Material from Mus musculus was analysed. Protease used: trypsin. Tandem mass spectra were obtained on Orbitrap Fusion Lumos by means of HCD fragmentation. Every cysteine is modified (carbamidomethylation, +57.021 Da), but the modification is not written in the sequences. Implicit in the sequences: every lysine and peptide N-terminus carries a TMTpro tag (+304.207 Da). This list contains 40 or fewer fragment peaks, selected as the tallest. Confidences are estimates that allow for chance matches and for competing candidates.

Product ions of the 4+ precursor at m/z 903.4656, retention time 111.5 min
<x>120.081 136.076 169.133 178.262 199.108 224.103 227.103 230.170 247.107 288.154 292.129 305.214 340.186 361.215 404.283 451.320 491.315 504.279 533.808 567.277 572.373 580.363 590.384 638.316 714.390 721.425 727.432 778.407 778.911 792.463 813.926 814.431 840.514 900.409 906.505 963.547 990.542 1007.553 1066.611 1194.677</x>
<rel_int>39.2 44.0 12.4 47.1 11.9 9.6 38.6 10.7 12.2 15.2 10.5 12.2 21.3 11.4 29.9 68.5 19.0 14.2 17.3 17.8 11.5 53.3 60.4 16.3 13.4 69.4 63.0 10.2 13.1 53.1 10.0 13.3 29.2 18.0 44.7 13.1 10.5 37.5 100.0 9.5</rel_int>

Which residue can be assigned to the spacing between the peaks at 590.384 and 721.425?
The spacing comes out at 131.041. That corresponds to methionine (M), residue mass 131.040.

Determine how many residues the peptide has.
Residues: 27.

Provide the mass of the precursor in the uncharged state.
3609.833 Da, which is the difference m/z − 1.00728 multiplied by 4.

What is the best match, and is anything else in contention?
* VSVMANTPSGPVEAFDFAEYQPELFEK [99%]

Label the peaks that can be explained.
imm. F = 120.081, imm. Y = 136.076, internal-TP = 199.108, internal-PE = 227.103, internal-YQ = 292.129, intact tag = 305.214, internal-PEL = 340.186, b1 = 404.283, y1 = 451.320, b2 = 491.315, y6 2+ = 533.808, internal-PSGPVE = 567.277, b3-H2O = 572.373, y2 = 580.363, b3 = 590.384, b4 = 721.425, y3 = 727.432, b5 = 792.463, y4 = 840.514, b6 = 906.505, b7 = 1007.553, y6 = 1066.611, y7 = 1194.677